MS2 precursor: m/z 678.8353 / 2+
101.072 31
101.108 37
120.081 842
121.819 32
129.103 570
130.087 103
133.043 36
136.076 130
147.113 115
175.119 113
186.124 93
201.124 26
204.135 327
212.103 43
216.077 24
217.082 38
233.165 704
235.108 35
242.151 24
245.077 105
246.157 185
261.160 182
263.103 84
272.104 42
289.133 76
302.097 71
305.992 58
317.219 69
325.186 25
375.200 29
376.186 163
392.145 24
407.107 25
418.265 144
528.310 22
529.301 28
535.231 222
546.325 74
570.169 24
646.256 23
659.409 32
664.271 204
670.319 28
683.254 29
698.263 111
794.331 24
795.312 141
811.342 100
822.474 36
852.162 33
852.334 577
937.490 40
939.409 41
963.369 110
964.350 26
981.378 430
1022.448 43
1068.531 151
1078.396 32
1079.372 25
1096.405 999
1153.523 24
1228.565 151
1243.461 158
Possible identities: {"KC[Carbamidomethyl]MDYLQTLGK": 0.99}
Modifications: carbamidomethylation on C2
Elemental formula: C58H97N15O18S2
Calculated mass: 1355.6577 Da
Precursor error: -1.2 ppm
Explained intensity: 32%
Backbone bonds with an ion: 10 of 10
From protein: N-carbamoyl-L-amino acid hydrolase (CD630_20270, Q187Z4)
Location: 5-15
Order not shown by the fragments: none
Fragment annotation:
101.072 31 Imm-Q
101.108 37 a1
120.081 842 ?
121.819 32 ?
129.103 570 y1-H2O
130.087 103 y1-NH3
133.043 36 Imm-C(cam)
136.076 130 Imm-Y
147.113 115 y1
175.119 113 ?
186.124 93 y2-H2O
201.124 26 ?
204.135 327 y2
212.103 43 ?
216.077 24 ?
217.082 38 ?
233.165 704 ?
235.108 35 ?
242.151 24 ?
245.077 105 ?
246.157 185 ?
261.160 182 ?
263.103 84 ?
272.104 42 b2-NH3
289.133 76 b2
302.097 71 ?
305.992 58 ?
317.219 69 y3
325.186 25 ?
375.200 29 ?
376.186 163 ?
392.145 24 ?
407.107 25 C[Carbamidomethyl]MD internal
418.265 144 y4
528.310 22 y5-H2O
529.301 28 y5-NH3
535.231 222 ?
546.325 74 y5
570.169 24 C[Carbamidomethyl]MDY internal
646.256 23 ?
659.409 32 y6
664.271 204 ?
670.319 28 precursor-NH3++
683.254 29 ?
698.263 111 b5
794.331 24 b6-NH3
795.312 141 ?
811.342 100 b6
822.474 36 y7
852.162 33 ?
852.334 577 ?
937.490 40 y8
939.409 41 b7
963.369 110 ?
964.350 26 ?
981.378 430 ?
1022.448 43 b8-H2O
1068.531 151 y9
1078.396 32 ?
1079.372 25 ?
1096.405 999 ?
1153.523 24 b9
1228.565 151 y10
1243.461 158 ?
Apparently also in the isolation window: LFDEGMEC[Carbamidomethyl]EAR (2+), giving y1 175.119, y2 246.157, b2 261.160, y3 375.200, b3 376.186, y4 535.231, y5 664.271, y6 795.312, y7 852.334, y8 981.378, y9 1096.405

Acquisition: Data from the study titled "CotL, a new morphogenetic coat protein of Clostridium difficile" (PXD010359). Sample from Clostridioides difficile 630. Sample conditions: strain: 630; material: spores; extract: total spore proteins, urea 8 M. The digest was prepared with trypsin. Which instrument and fragmentation? Q Exactive HF and HCD.